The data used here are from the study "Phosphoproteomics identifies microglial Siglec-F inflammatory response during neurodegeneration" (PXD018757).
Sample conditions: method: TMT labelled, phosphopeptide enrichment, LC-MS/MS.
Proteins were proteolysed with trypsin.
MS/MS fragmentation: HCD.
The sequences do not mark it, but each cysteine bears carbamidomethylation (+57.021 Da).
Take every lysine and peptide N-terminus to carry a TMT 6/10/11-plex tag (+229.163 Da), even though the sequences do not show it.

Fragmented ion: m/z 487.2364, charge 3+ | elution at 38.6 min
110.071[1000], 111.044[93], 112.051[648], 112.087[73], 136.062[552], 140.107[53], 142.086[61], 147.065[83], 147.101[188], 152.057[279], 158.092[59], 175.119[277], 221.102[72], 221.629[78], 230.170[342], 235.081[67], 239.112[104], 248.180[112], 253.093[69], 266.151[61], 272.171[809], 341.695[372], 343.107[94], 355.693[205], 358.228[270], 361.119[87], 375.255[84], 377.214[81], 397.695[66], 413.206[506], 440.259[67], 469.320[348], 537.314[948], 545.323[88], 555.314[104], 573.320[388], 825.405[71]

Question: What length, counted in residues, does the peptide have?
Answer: It has 10 residues.

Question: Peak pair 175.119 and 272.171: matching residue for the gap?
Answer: The spacing of 97.052 matches proline (P), whose residue mass is 97.053.

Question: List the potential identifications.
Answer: QQSHDPVS[Phospho]PR
Confidence in the match: very strong, 99%

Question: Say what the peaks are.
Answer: 175.119: y1, 272.171: y2, 358.228: b1, 573.320: b3, 355.693: b4++, 825.405: b5, 413.206: b5++, 158.092: y1-NH3, 440.259: y4-H3PO4, 537.314: y5-H3PO4, 545.323: a3, 253.093: int HD, 110.071: immonium H, 112.087: immonium R-NH3, 230.170: intact tag